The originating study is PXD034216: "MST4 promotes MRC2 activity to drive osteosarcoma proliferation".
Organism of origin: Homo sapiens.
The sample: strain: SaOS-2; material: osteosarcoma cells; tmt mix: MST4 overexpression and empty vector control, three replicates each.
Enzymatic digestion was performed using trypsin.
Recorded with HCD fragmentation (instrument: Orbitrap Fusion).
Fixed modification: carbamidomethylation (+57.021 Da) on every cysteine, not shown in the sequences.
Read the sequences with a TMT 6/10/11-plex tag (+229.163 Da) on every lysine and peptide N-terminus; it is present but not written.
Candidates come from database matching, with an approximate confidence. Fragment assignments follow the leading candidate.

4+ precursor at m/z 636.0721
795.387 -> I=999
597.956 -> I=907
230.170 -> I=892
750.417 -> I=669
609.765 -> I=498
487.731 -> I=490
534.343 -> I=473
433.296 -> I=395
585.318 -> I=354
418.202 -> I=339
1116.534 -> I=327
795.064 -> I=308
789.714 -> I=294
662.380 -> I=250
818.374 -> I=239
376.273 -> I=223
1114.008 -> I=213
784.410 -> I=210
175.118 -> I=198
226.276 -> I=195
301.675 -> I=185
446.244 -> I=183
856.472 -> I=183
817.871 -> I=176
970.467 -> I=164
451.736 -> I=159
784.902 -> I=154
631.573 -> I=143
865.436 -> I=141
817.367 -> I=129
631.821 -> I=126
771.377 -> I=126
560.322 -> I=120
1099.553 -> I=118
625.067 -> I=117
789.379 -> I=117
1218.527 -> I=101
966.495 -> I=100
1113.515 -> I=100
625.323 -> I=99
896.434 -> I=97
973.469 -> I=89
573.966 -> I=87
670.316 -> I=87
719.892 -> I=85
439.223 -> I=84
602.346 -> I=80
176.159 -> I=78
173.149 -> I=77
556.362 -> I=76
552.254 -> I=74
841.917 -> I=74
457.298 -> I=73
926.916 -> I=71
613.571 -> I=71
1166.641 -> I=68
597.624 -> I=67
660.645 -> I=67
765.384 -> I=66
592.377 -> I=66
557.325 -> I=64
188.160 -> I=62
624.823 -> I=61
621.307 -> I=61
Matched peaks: y1 +K (376.27); y2 +G (433.30); y3 +T (534.34); y5 +SE (750.42); y6 +D (865.44); y7 +T (966.50); y8++ +K (662.38); y9++ +D (719.89); y10++ +E (784.41); y11++ +D (841.92); y13++ +PC (970.47); b2 +SE (446.24); b3 +R (602.35); b3++ (301.68); b6++ +PCD (487.73); b7++ +E (552.25); b8 +D (1218.53); b8++ (609.77); b11++ +KTD (896.43); b11+++ (597.96); b3-NH3 (585.32); precursor-H2O++++ (631.57); precursor-NH3++++ (631.82); whole tag (230.17)
Top candidate: SERPCDEDKTDSETGK (very high)
Modifications: only the fixed ones | Chemical formula: C95[13C]12H176N25[15N]3O40S | Theoretical neutral mass: 2540.2633 Da | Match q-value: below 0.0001 | From protein: Zinc finger protein 280C (ZNF280C, Q8ND82) | Protein positions: 274-289 | Order taken from the database: S1-E2, P4-C5, S12-E13